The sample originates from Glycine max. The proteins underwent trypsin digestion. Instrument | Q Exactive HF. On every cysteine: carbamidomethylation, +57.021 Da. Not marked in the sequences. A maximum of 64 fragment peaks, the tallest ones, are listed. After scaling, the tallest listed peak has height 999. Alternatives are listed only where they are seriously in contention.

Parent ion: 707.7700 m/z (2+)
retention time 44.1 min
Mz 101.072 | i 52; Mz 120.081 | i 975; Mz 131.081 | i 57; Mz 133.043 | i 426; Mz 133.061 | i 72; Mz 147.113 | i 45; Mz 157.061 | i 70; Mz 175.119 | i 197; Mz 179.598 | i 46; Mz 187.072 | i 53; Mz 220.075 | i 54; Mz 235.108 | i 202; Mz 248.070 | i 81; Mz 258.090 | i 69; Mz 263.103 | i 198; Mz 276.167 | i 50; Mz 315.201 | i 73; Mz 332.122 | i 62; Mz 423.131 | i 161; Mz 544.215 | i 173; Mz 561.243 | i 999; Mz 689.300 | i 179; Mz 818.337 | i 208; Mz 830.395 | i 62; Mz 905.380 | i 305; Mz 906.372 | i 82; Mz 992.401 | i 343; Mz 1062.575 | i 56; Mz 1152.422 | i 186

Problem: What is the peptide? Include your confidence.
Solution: FDCSSEQPCER
Est. probability: 99%

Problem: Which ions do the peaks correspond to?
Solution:
101.072 imm. Q
120.081 imm. F
133.043 imm. C(cam)
175.119 y1
220.075 internal CS-CO
235.108 a2
248.070 internal CS
258.090 internal PC
263.103 b2
423.131 b3
544.215 y4-NH3
561.243 y4
689.300 y5
818.337 y6
905.380 y7
992.401 y8
1152.422 y9

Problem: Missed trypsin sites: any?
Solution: It has none.

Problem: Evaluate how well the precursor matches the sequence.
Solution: We calculate m/z 707.7717, so the error is -2.4 ppm.

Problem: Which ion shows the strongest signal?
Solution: m/z 561.243 is assigned as y4, that is, the last 4 residues (PCER), charge 1+.

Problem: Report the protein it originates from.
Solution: Polygalacturonase (LOC100785701, I1MG08), residues 361 to 371 (shared; other genes: 1).